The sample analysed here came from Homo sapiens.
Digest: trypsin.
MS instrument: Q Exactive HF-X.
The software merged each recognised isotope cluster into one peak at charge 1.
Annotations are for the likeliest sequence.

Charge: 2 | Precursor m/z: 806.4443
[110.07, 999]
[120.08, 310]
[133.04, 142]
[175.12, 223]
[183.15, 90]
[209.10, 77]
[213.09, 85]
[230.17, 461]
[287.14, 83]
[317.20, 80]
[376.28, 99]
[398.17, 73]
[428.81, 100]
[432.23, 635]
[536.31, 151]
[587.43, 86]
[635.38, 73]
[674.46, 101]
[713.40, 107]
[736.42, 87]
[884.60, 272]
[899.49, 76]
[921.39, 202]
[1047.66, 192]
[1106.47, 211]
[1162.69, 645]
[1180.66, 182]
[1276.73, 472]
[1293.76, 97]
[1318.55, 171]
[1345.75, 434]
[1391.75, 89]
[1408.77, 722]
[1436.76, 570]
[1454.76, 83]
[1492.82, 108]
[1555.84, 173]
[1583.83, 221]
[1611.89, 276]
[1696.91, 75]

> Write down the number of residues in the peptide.
The peptide is 10 residues long.

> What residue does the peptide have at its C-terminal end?
K = lysine.

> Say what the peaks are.
376.28 → y(1)
536.31 → y(2)
635.38 → y(3)
736.42 → y(4)
899.49 → y(5)
1180.66 → y(8)
317.20 → b(1)
432.23 → b(2)
713.40 → b(5)
1611.89 → parent
133.04 → imm. C(cam)
230.17 → intact tag

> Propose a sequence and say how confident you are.
1. [+229.1629]-SDPLAYTVC[+57.0215]K[+229.1629] | 99%